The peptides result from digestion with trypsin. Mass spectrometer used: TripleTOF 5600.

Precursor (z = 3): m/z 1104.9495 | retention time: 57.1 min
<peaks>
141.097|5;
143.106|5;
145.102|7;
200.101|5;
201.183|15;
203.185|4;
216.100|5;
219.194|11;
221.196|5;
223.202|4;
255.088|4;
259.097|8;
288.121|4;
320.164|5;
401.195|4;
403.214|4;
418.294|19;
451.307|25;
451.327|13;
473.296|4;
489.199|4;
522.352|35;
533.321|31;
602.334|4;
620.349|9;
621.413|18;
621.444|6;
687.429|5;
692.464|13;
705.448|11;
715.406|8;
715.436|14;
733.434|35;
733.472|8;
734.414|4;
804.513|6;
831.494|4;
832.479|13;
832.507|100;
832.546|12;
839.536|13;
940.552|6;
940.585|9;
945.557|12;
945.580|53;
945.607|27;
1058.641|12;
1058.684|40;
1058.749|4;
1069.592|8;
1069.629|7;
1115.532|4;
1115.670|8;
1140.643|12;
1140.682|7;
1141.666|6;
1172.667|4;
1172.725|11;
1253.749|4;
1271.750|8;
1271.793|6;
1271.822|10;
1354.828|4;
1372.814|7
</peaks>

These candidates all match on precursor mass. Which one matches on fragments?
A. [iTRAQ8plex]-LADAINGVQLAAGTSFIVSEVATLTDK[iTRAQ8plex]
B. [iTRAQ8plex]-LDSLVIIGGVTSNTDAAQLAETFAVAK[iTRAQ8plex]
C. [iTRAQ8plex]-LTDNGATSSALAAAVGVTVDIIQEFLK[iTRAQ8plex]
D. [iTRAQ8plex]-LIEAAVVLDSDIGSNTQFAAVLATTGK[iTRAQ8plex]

Answer: B

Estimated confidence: 99%
Explained peaks: internal AQ (200.101); internal NT (216.100); internal TDA (288.121); internal TFA (320.164); b1+ (418.294); y1+ (451.327); y2+ (522.352); b2+ (533.321); b3-H2O+ (602.334); b3+ (620.349); y3+ (621.413); y4+ (692.464); a4+ (705.448); b4-H2O+ (715.436); b4+ (733.434); a5+ (804.513); b5+ (832.507); y5+ (839.536); y6+ (940.585); b6+ (945.580); b7+ (1058.684); y7+ (1069.629); b8+ (1115.670); y8+ (1140.643); b9+ (1172.725); y9+ (1253.749); b10+ (1271.793); b11-H2O+ (1354.828); b11+ (1372.814)